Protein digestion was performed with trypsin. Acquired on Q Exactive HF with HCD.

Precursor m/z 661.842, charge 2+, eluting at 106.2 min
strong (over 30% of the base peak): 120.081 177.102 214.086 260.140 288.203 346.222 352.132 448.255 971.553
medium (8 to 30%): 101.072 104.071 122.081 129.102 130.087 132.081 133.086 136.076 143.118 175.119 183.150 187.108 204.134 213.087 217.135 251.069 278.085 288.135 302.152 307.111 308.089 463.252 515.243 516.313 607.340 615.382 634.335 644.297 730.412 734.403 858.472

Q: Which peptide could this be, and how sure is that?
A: [Carbamidomethyl]-FM[Oxidation]LQDVLDLR
P(correct): 0.85

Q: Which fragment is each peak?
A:
288.203: y2
177.102: a1
971.553: y8
120.081: imm(F)
352.132: b2
858.472: y7
175.119: y1
730.412: y6
615.382: y5
288.135: b2-CH4SO
101.072: imm(Q)
516.313: y4

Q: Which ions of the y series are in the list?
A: y1, y2, y4, y5, y6, y7 and y8.

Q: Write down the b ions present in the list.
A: b2.

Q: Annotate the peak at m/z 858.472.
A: That peak, m/z 858.472, is y7: the last 7 residues (QDVLDLR), charge 1+.

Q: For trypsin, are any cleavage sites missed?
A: The peptide contains none.